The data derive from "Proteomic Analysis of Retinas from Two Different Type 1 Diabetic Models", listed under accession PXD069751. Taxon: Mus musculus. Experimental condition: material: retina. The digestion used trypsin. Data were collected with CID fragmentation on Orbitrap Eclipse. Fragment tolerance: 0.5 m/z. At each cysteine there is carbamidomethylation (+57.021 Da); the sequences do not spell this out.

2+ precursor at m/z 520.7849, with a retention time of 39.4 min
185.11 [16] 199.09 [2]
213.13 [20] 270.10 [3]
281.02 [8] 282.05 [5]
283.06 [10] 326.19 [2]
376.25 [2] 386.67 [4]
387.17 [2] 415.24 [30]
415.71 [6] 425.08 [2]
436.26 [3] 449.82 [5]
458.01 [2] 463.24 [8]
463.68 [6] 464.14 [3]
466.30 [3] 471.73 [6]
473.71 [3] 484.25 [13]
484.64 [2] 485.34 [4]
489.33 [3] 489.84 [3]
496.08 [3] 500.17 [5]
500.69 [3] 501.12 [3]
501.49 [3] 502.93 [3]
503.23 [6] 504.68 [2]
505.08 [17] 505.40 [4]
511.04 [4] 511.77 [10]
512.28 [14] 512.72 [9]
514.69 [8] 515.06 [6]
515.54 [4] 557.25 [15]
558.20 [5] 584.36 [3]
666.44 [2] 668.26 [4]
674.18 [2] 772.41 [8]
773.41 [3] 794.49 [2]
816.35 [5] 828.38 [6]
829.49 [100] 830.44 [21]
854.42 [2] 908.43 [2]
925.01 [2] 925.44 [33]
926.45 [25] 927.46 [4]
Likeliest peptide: VIISAPSADAP, probability 99%
Formula: C46H77N11O16 | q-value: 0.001 | Precursor neutral mass: 1039.555 Da | Specificity: one end was not made by the enzyme
Identified fragments:
b10+: 925.44
b10+ M+1: 926.45
b2+: 213.13
a2+: 185.11
y6+: 557.25
b5+: 484.25
prec-H2O++: 511.77
y9+: 828.38
y6+ M+1: 558.20
b5-H2O+: 466.30
b3+: 326.19
b9+: 854.42